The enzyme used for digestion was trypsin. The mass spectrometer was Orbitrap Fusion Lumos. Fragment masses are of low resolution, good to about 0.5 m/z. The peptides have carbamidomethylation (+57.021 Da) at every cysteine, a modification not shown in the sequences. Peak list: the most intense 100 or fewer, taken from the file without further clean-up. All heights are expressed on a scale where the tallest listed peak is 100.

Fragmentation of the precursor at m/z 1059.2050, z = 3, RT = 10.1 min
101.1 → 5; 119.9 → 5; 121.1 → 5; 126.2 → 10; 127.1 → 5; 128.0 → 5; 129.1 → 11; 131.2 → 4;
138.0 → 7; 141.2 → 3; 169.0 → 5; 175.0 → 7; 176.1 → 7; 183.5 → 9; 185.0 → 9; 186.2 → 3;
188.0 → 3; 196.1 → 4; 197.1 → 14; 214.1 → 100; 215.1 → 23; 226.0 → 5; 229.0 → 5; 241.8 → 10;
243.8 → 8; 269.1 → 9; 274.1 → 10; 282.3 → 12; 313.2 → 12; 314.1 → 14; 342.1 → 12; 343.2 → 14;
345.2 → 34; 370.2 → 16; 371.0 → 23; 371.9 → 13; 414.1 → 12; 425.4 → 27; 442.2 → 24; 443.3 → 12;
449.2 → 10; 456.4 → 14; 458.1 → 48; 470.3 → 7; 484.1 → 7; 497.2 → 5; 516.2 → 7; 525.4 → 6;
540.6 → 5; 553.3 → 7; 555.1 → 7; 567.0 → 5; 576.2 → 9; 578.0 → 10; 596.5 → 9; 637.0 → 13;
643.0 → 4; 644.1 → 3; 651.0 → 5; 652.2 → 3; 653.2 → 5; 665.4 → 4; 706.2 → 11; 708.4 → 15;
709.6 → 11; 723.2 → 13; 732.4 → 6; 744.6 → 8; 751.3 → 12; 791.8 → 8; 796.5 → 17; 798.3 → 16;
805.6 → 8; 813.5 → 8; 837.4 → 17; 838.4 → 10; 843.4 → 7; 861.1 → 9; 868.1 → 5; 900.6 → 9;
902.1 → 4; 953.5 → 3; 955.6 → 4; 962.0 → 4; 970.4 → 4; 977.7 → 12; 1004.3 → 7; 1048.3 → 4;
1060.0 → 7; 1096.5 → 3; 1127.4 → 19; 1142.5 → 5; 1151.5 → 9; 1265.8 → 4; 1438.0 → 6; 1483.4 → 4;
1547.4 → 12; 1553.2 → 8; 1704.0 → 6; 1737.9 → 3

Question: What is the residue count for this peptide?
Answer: Residues: 28.

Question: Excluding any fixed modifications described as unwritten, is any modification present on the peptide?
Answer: No modifications to list.

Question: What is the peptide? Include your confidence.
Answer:
1. VNVELQLQGDSAQGQKEEQQEELHLAVR (high)

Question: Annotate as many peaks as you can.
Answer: 175.0 y(1), 196.1 b(2)-H2O, 197.1 b(2)-NH3, 214.1 b(2), 274.1 y(2), 313.2 b(3), 345.2 y(3), 414.1 a(4), 442.2 b(4), 458.1 y(4), 708.4 y(6), 751.3 y(20)+++, 796.5 b(7), 837.4 y(7), 838.4 y(7) isotope, 977.7 b(18)++, 1096.5 b(10)

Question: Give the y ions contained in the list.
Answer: y1, y2, y3, y4, y6, y7 and y20.

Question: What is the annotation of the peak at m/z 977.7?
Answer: m/z 977.7 is labelled b(18)++, which refers to the first 18 residues (VNVELQLQGDSAQGQKEE), charge 2+.

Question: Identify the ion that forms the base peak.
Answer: Peak m/z 214.1 -> b(2): the first 2 residues (VN), charge 1+.

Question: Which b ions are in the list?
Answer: b2, b3, b4, b7, b10 and b18.